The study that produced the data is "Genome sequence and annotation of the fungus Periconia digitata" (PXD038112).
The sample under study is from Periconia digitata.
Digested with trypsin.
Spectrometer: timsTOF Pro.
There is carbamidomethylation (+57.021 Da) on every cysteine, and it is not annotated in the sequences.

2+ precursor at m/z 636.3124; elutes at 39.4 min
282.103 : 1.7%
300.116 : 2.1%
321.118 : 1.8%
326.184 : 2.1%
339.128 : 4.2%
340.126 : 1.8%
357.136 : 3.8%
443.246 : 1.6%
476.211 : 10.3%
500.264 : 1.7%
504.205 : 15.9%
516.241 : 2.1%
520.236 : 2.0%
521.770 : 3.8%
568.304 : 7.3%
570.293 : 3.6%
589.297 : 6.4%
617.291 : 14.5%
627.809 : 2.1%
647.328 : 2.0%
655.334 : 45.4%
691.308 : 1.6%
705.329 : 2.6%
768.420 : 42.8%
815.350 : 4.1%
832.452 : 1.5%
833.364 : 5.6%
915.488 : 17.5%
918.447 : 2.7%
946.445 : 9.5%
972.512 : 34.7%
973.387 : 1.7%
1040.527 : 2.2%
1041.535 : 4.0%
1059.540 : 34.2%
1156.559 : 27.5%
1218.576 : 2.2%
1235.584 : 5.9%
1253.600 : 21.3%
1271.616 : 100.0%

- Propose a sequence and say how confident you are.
  DPSGFLSEIIGH (0.99)

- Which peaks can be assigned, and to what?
  326.184 y3
568.304 y5
655.334 y6
768.420 y7
915.488 y8
972.512 y9
300.116 b3
357.136 b4
504.205 b5
617.291 b6
833.364 b8
946.445 b9
1059.540 b10
282.103 b3-H2O
339.128 b4-H2O
815.350 b8-H2O
1041.535 b10-H2O
476.211 a5
589.297 a6
918.447 a9
627.809 prec-NH3^2
1271.616 prec
443.246 internal-LSEI